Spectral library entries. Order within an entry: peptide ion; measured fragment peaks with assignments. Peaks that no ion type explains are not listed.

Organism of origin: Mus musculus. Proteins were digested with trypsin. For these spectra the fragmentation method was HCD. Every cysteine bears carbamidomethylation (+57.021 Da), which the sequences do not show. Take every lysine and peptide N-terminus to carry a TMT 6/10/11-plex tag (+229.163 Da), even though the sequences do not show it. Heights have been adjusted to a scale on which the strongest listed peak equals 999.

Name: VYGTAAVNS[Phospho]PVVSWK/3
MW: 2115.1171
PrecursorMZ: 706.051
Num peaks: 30
159.092 45 imm W
169.134 358 int(PV-CO)
197.129 183 int(PV)
230.171 372 tag ion
301.245 124 a1
329.239 253 b1
364.127 34 int(S[Phospho]PV)
376.277 486 y1
492.304 141 b2
549.326 114 b3
562.357 380 y2
622.378 99 a4
632.365 94 b4-H2O
649.389 999 y3
650.372 317 b4
693.416 88 a5
703.401 76 b5-H2O
721.410 705 b5
730.447 40 y4-H2O
748.458 630 y4
764.455 65 a6
792.447 914 b6
847.527 85 y5
863.522 43 a7
891.517 340 b7
944.582 89 y6
1005.559 226 b8
1013.593 19 y7-H3PO4
1074.580 236 b9-H3PO4
1127.640 35 y8-H3PO4
Conf.: 0.99

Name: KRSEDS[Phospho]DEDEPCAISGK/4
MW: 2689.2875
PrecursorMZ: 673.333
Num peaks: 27
102.056 135 imm E
209.092 35 int(EP-H2O)
227.103 67 int(EP)
230.097 169 int(PC-CO)
230.171 355 tag ion
258.091 122 int(PC)
329.129 63 int(PCA)
372.269 32 b2(2+)
376.277 169 y1
433.298 457 y2
480.309 58 b4(2+)
520.331 999 y3
534.249 110 b9(3+)
537.820 297 b5(2+)
572.330 109 b6-H3PO4(2+)
629.844 295 b7-H3PO4(2+)
633.415 277 y4
678.829 53 b7(2+)
694.365 98 b8-H3PO4(2+)
704.453 91 y5
751.880 517 b9-H3PO4(2+)
800.865 81 b9(2+)
801.369 101 b9(2+) isotope
816.401 349 b10-H3PO4(2+)
816.904 433 b10-H3PO4(2+) isotope
865.391 95 b10(2+)
865.888 125 b10(2+) isotope
Conf.: 0.99

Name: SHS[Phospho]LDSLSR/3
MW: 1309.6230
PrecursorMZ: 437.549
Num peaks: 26
110.072 723 imm H
112.087 106 imm R-NH3
158.093 307 y1-NH3
173.129 204 int(SL-CO)
175.119 428 y1
201.124 71 int(SL)
203.067 69 int(DS)
227.635 460 b2(2+)
230.170 122 tag ion
245.125 536 y2-NH3
262.145 494 b3-H3PO4(2+)
289.208 120 a1
317.203 557 b1
375.236 199 y3
376.202 581 b5-H3PO4(2+)
404.890 252 prec-H3PO4(3+)
419.717 84 b6-H3PO4(2+)
426.266 85 a2
444.257 82 y4-H2O
448.735 215 y8-H3PO4(2+)
454.260 241 b2
462.269 999 y4
523.284 230 b3-H3PO4
559.286 115 y5-H2O
577.296 685 y5
690.383 78 y6
Conf.: 0.99